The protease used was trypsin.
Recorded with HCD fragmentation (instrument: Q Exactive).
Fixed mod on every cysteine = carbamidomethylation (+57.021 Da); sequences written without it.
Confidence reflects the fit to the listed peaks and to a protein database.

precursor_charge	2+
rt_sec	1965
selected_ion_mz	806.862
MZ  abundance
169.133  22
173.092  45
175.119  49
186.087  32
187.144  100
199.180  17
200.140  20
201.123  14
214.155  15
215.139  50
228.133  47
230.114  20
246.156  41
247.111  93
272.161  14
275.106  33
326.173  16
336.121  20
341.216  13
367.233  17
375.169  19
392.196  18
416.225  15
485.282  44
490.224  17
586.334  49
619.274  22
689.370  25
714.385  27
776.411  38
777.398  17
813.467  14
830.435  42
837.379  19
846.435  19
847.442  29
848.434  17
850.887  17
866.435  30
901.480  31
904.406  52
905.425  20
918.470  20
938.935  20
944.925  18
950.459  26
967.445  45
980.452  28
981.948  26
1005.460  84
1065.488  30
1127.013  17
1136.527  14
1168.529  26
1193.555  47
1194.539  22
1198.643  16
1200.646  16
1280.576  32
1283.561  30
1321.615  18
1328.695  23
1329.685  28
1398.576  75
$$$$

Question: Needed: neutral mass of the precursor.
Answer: Evaluating 2 × (m/z − 1.00728) gives 1611.709 Da.

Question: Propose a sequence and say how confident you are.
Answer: TLDDYTVWEEDAR
Confidence in the match: very high, 99%

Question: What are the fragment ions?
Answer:
175.119: y1
187.144: a2
215.139: b2
246.156: y2
490.224: y4
619.274: y5
904.406: y7
1005.460: y8
1168.529: y9
1283.561: y10
1398.576: y11

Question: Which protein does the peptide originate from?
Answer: Uncharacterized protein LOC104220433 (LOC104220433, A0A1U7VNX9, Nicotiana sylvestris), residues 650 to 662; it is shared, with other genes numbering 3.

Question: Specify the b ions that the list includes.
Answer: b2.

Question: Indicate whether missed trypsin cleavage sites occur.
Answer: No missed sites.

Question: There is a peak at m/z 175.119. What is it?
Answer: Assignment for m/z 175.119: y1, i.e. the last residue (R), charge 1+.